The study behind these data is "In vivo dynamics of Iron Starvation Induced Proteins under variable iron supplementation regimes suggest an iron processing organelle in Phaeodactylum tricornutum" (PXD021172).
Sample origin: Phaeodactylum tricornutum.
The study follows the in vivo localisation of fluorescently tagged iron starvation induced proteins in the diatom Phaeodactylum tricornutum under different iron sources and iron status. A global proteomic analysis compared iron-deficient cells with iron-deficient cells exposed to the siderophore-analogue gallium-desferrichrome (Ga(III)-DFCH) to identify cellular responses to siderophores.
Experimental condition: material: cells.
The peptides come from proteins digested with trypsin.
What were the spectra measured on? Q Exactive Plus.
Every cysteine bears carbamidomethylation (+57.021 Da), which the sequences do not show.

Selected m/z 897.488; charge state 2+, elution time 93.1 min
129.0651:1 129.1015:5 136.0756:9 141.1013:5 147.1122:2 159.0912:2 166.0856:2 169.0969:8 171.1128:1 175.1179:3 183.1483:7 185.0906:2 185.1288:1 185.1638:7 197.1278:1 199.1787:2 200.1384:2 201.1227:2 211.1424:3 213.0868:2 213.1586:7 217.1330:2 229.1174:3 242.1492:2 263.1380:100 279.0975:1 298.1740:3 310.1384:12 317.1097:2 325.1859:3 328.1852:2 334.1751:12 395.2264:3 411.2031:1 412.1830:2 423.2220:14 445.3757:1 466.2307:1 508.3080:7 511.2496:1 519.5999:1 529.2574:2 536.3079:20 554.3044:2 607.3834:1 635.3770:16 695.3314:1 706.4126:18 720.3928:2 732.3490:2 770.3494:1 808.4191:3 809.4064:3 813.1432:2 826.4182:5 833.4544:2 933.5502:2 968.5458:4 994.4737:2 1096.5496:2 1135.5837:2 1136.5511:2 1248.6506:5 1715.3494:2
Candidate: VIDSNPLSPPDLIVAPF, probability 0.99
Mods: none
Chemical formula: C84H132N18O25
Explained intensity: 74%
Cleavages seen: 8 of 16
Protein match: SEA domain-containing protein (PTTT1_LOCUS18493, A0A8J9SKB2)
Organism: Phaeodactylum tricornutum
Neutral mass: 1792.961 Da
Fragment matches:
166.0856 → y1
263.1380 → y2
334.1751 → y3
968.5458 → y9
213.1586 → b2
328.1852 → b3
529.2574 → b5
826.4182 → b8
1248.6506 → b12
511.2496 → b5-H2O
808.4191 → b8-H2O
809.4064 → b8-NH3
185.1638 → a2
141.1013 → int(AP-CO)
169.0969 → int(AP)
171.1128 → int(VA)
183.1483 → int(PL-CO)
185.0906 → int(SP)
201.1227 → int(LS)
211.1424 → int(PL)
213.0868 → int(PD)
229.1174 → int(ID)
298.1740 → int(PLS)
310.1384 → int(PPD)
317.1097 → int(DSN)
325.1859 → int(NPL)
395.2264 → int(PLSP)
423.2220 → int(PPDL)
536.3079 → int(PPDLI)
635.3770 → int(PPDLIV)